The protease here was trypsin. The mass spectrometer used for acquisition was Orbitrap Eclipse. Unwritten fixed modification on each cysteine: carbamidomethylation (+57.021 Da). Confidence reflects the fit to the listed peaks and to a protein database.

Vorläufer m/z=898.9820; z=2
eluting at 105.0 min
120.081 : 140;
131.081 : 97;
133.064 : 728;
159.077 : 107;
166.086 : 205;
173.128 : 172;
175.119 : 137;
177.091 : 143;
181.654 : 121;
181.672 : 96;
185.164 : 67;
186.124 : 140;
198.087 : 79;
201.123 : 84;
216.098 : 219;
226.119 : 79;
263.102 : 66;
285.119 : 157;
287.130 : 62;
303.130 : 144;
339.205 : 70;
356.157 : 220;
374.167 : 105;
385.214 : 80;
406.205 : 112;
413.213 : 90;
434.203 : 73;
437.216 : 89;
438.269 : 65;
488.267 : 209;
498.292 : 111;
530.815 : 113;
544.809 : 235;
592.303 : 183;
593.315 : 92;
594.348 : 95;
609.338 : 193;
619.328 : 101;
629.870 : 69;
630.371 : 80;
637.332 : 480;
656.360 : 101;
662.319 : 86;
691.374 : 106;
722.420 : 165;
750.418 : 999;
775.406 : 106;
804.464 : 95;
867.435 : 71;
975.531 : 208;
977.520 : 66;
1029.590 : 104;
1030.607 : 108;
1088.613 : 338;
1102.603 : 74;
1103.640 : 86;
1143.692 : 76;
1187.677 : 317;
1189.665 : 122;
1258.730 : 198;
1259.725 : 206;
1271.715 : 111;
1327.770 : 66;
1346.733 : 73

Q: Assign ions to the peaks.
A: {"166.09": "y1", "201.12": "b2", "637.33": "b6", "750.42": "b7", "975.53": "b9", "488.27": "b9++", "1088.61": "b10", "544.81": "b10++", "1187.68": "b11", "594.35": "b11++", "1258.73": "b12", "629.87": "b12++", "434.20": "y4-H2O", "619.33": "b6-H2O", "173.13": "a2", "609.34": "a6", "722.42": "a7", "131.08": "int. AS-CO", "159.08": "int. AS", "198.09": "int. SQ-H2O", "216.10": "int. SQ", "226.12": "int. PQ", "285.12": "int. SQS-H2O", "303.13": "int. SQS", "339.21": "int. IPQ", "374.17": "int. ASQS", "437.22": "int. LDAH", "438.27": "int. PQLV", "120.08": "imm F", "630.37": "b12++ isotope", "1259.73": "b12 isotope"}

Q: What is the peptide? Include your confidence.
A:
1. SLLDAHIPQLVASQSAF | 99%